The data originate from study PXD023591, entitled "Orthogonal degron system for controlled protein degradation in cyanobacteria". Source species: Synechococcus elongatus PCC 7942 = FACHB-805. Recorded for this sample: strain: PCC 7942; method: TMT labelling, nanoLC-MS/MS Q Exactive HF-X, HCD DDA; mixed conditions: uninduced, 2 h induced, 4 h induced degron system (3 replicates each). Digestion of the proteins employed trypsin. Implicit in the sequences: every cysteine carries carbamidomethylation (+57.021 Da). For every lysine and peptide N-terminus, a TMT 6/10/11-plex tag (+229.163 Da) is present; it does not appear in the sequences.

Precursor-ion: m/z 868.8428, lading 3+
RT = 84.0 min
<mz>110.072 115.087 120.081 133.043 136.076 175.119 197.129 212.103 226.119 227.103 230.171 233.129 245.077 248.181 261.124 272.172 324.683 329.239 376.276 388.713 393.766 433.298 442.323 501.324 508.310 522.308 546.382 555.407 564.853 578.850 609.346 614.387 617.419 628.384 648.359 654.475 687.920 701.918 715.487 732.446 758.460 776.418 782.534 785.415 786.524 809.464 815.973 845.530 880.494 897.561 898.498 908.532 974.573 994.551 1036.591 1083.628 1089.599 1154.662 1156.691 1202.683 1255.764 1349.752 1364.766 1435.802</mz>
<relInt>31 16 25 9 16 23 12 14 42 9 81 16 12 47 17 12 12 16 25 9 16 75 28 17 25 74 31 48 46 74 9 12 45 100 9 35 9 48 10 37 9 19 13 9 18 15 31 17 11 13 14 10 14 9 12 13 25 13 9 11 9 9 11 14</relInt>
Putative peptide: QKAPCIVFIDELDAIGK
Estimated confidence: 99%
Elemental formula: C110[13C]12H201N24[15N]3O32S; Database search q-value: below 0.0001; Precursor neutral mass: 2603.507 Da
Annotated peaks: {"120.081": "immonium F", "133.043": "immonium C(cam)", "230.171": "intact tag", "245.077": "int. DE", "376.276": "y(1)+", "393.766": "b(3)++", "433.298": "y(2)+", "522.308": "b(5)++", "546.382": "y(3)+", "578.850": "b(6)++", "617.419": "y(4)+", "628.384": "b(7)++", "701.918": "b(8)++", "715.487": "b(2)+", "732.446": "y(5)+", "758.460": "b(9)++", "786.524": "b(3)+", "815.973": "b(10)++", "845.530": "y(6)+", "880.494": "b(11)++", "974.573": "y(7)+", "994.551": "b(13)++", "1089.599": "y(8)+", "1156.691": "b(6)+", "1202.683": "y(9)+", "1255.764": "b(7)+", "1349.752": "y(10)+"}
Probably co-isolated: VLLVQDEGAPQIGQPYVAGATVQVTVLSHPR (4+, m/z 868.74): y(1)+ 175.119, y(2)+ 272.172, b(2)+ 442.323, b(3)+ 555.407, y(5)+ 609.346, b(4)+ 654.475, b(5)+ 782.534, y(7)+ 809.464, b(6)+ 897.561, y(8)+ 908.532, y(9)+ 1036.591, b(8)+ 1083.628, b(9)+ 1154.662, y(13)+ 1364.766, y(14)+ 1435.802